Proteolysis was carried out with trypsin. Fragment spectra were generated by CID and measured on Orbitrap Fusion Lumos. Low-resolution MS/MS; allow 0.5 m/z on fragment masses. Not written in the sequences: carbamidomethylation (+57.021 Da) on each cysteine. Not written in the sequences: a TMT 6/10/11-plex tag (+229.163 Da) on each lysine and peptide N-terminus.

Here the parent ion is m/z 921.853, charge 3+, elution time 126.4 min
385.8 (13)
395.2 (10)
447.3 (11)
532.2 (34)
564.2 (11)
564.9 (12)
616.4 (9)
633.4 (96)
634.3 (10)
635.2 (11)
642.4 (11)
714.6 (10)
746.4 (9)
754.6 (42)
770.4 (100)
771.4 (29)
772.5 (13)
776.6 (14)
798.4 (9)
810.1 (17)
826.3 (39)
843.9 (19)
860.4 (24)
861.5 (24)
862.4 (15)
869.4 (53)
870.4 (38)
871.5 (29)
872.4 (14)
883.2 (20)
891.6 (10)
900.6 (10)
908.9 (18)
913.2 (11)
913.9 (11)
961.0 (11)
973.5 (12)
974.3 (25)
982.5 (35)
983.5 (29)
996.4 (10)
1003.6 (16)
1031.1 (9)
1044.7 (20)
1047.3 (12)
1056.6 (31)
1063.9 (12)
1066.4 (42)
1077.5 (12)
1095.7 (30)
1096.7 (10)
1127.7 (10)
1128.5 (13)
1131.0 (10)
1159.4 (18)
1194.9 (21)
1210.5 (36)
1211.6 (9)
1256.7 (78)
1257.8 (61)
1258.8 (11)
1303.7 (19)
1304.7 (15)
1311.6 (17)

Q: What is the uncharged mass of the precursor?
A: The calculation (m/z − 1.00728) × 3 returns 2762.537 Da.

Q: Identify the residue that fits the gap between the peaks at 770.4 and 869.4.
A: The spacing of 99.0 matches valine (V), whose residue mass is 99.1.

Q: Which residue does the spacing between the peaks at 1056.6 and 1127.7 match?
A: For a gap of 71.1, the match is alanine (A), with residue mass 71.0.

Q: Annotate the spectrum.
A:
y2 447.3
y4 633.4
y5 770.4
y5 2+ 385.8
y6 869.4
y7 982.5
y8 1095.7
y12 2+ 754.6
y17 2+ 996.4
b8 1056.6
b9 1127.7
b10 1256.7
b15 2+ 891.6
b18 2+ 1066.4
b20 2+ 1159.4
y4-NH3 616.4
b13-H2O 2+ 776.6
b21 2+ or y9 1194.9
y4 M+1 634.3
y5 M+1 771.4
y6 M+1 870.4
y8 M+1 1096.7
b10 M+1 1257.8

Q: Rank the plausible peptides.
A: GIMQLVGQAEPESVLLVHGEAK
Match probability: 0.99
Close rivals: none in contention

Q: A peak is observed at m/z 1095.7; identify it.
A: m/z 1095.7 is assigned as y8, that is, the last 8 residues (LLVHGEAK), charge 1+.

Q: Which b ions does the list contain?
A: b8, b9, b10, b15, b18 and b20.

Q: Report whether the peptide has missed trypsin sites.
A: The peptide contains none.

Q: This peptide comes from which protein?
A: Integrator complex subunit 11 (INTS11, Q5TA45), residues 397 to 418.